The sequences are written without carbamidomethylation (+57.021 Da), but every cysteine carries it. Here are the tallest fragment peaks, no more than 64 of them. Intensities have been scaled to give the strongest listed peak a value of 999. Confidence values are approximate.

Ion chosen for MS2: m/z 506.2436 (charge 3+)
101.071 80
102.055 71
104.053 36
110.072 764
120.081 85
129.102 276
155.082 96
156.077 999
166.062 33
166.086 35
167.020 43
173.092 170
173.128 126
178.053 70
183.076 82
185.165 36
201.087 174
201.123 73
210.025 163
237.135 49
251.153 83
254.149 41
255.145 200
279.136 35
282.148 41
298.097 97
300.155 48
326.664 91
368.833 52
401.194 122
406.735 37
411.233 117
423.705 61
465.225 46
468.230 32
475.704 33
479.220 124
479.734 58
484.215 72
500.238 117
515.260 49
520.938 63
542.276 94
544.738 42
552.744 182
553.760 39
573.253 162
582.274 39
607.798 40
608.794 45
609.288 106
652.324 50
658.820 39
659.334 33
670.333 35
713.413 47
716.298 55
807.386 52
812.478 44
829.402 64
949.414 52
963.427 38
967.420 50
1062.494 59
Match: EAVLHCHQMGVVH
Probability correct: 0.99
Modified residues: only the fixed ones; Formula: C64H101N21O18S2; Monoisotopic mass: 1515.7075 Da; Error: +1.0 ppm; Neutral mass: 1515.709 Da; Termini: one end was not made by the enzyme; Order taken from the database: E1-A2, G10-V11
Annotation: {"imm(Q)": 101.071, "a1+": 102.055, "imm(M)": 104.053, "imm(H)": 110.072, "y1+": 156.077, "a2+": 173.092, "b2-H2O+": 183.076, "b2+": 201.087, "y2-H2O+": 237.135, "y2+": 255.145, "b3-H2O+": 282.148, "internal HC": 298.097, "b3+": 300.155, "y4+": 411.233, "y8-NH3++": 475.704, "b8-H2O++": 479.220, "y8++": 484.215, "precursor-H2O+++": 500.238, "y5+": 542.276, "b9-H2O++": 544.738, "y9++": 552.744, "b10-H2O++": 573.253, "y10++": 609.288, "y11++": 658.820, "y6+": 670.333, "y7+": 807.386, "y8+": 967.420}

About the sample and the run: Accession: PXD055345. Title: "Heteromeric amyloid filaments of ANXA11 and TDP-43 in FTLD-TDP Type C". Source organism: Homo sapiens. Experimental condition: material: prefrontal cortex, sarkosyl-insoluble filament extract; clinical group: FTLD-TDP type C; extract: sarkosyl-insoluble, chymotrypsin digest; fraction: 2. The proteins underwent chymotrypsin digestion. The measurements used Q Exactive Plus as the mass spectrometer and HCD for fragmentation.